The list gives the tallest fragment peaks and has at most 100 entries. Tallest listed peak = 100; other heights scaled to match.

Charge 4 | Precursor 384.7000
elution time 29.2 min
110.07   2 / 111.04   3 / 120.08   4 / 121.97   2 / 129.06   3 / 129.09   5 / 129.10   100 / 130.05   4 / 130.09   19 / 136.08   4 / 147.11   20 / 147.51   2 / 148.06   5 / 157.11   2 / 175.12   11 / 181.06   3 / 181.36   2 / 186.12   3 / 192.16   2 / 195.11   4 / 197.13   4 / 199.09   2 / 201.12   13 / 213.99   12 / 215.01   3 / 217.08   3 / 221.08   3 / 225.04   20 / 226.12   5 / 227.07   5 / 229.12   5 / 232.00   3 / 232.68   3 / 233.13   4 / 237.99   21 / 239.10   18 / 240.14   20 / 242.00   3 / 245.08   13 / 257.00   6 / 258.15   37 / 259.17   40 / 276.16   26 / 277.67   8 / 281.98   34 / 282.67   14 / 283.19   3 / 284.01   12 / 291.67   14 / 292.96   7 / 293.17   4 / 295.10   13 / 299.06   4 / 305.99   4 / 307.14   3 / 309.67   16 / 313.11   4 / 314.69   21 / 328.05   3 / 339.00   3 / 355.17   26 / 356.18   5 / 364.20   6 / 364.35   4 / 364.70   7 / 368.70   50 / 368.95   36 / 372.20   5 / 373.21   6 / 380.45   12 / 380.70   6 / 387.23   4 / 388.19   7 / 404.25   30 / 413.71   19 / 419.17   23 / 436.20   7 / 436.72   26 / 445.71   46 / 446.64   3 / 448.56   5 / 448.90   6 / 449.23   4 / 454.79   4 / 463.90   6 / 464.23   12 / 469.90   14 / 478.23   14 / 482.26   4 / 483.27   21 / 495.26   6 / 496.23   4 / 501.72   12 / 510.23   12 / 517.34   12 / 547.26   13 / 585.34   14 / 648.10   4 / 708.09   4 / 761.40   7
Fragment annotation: {"y1 +K": 147.11, "y2 +E": 276.16, "y3 +K": 404.25, "y4 +L": 517.34, "y4^2+": 259.17, "y6 +DE": 761.40, "y8^2+ +VE": 495.26, "y9^3+ +K": 373.21, "b3 +RM[Oxidation]D": 419.17, "b4 +K": 547.26, "b6^2+ +VE": 388.19, "b7^2+ +D": 445.71, "b8^2+ +E": 510.23, "b11^3+ +LKE": 463.90, "y1-18": 129.10, "y1-17": 130.09, "y2-18": 258.15, "y3-17": 387.23, "y5-18^2+": 314.69, "y6-18^2+": 372.20, "y7-18^2+": 436.72, "b3-64": 355.17, "b4-64": 483.27, "prec-64^4+": 368.70, "prec-17^4+": 380.45, "prec-64^4+ isotope": 368.95, "prec-17^4+ isotope": 380.70}
ID: RM[Oxidation]DKVEDELKEK (confidence 99%)
Chemical formula: C63H110N18O24S
Calculated monoisotopic mass: 1534.7661 Da
Mass error: +3.1 ppm
Source protein: Structural maintenance of chromosomes protein 1A (SMC1A, Q14683)
Location: 255-266
Order not shown by the fragments: R1-D3, V5-E6

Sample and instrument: Sample organism: Homo sapiens. The digest was prepared with trypsin. Method used for fragmentation: HCD.